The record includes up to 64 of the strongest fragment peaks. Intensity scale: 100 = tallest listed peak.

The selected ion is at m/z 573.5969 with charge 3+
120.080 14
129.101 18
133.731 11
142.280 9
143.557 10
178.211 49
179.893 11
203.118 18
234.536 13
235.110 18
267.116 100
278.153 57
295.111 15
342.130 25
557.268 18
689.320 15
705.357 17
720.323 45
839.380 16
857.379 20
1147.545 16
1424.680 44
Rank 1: M(ox)FPEDLLHPTEDMK 0.90
PTMs: oxidation on M1
Molecular formula: C75H115N17O25S2
Mass error: -0.2 ppm
Cleavages seen: 4 of 13
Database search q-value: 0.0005
Taxon: Trichoplusia ni
Residues whose order the peaks leave open: M1-F2, P3-L7, P9-D12, M13-K14
What each peak is:
120.080 14 imm F
129.101 18 y1-H2O
133.731 11 n/a
142.280 9 n/a
143.557 10 n/a
178.211 49 n/a
179.893 11 n/a
203.118 18 n/a
234.536 13 n/a
235.110 18 n/a
267.116 100 a2
278.153 57 y2
295.111 15 b2
342.130 25 int(PED)
557.268 18 n/a
689.320 15 n/a
705.357 17 int(PEDLLH)
720.323 45 y6
839.380 16 n/a
857.379 20 y7
1147.545 16 n/a
1424.680 44 y12

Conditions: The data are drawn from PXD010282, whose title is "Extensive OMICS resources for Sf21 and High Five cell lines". Species in the dataset: Spodoptera frugiperda and Trichoplusia ni. Sample conditions: strain: High Five; material: cells; extract: tryptic peptides, high pH reversed-phase prefractionated; method: MaxQuant Andromeda peak list, HCD FTMS. The enzyme used for digestion was trypsin. The software merged each recognised isotope cluster into one peak at charge 1.